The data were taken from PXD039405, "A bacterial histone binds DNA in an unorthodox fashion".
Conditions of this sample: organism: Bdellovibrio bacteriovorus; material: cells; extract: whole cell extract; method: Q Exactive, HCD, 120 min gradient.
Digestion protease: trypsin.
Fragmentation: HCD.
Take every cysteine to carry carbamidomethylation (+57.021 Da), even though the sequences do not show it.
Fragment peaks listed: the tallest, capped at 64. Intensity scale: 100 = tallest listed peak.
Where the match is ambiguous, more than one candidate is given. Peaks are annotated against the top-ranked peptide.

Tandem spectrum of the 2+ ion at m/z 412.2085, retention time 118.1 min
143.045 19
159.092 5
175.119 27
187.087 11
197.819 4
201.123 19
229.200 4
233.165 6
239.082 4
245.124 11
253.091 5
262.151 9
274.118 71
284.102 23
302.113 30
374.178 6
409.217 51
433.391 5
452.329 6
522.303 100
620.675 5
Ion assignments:
- y1, 175.119
- y3, 409.217
- y4, 522.303
- b3, 302.113
- b3-18, 284.102
- a3, 274.118
- int. LS, 201.123
Best candidate: GPM[Oxidation]LSFR
Posterior probability: 35%
Also possible: DNALFSR at M+1, probability 20%
Neutral mass: 822.402 Da